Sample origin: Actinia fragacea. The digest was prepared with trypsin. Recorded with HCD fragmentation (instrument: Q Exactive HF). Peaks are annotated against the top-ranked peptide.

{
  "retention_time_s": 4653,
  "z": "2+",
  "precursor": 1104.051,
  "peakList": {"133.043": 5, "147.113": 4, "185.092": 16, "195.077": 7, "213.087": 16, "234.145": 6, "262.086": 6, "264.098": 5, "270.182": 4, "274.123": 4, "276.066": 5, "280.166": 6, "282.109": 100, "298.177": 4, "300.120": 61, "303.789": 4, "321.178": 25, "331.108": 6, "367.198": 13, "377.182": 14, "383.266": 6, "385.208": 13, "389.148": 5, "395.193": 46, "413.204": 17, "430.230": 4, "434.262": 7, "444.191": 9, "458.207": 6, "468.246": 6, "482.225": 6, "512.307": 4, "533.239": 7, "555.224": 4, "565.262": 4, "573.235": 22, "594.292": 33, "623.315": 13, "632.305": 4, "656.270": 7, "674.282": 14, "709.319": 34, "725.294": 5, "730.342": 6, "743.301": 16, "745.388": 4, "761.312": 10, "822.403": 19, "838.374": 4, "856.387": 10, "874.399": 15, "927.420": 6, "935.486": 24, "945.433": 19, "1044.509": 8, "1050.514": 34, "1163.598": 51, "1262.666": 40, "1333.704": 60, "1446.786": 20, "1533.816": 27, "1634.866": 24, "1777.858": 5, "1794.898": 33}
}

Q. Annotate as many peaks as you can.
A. y1 +K = 147.113, y2 +S = 234.145, y3 +S = 321.178, y4 +I = 434.262, y5 +C(cam) = 594.292, y6 +D = 709.319, y7 +I = 822.403, y8 +L = 935.486, y9 +D = 1050.514, y10 +I = 1163.598, y11 +V = 1262.666, y12 +A = 1333.704, y13 +L = 1446.786, y14 +S = 1533.816, y15 +T = 1634.866, y16 +C(cam) = 1794.898, b2 +DP = 213.087, b3 +S = 300.120, b4 +I = 413.204, b5 +C(cam) = 573.235, b6 +T = 674.282, b7 +S = 761.312, b8 +L = 874.399, b9 +A = 945.433, b10 +V = 1044.509, y16-NH3 = 1777.858, b2-H2O = 195.077, b3-H2O = 282.109, b4-H2O = 395.193, b5-H2O = 555.224, b6-H2O = 656.270, b7-H2O = 743.301, b8-H2O = 856.387, b9-H2O = 927.420, a2 = 185.092, a4 = 385.208, internal C(cam)T = 262.086, internal IC(cam) = 274.123, internal DC(cam) = 276.066, internal PSI-H2O = 280.166, internal PSI = 298.177, internal IDC(cam) = 389.148, internal PSIC(cam) = 458.207, immonium C(cam) = 133.043

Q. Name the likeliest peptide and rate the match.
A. DPSIC(cam)TSLAVIDLIDC(cam)ISSK
How sure: confident, 99%

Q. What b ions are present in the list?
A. b2, b3, b4, b5, b6, b7, b8, b9 and b10.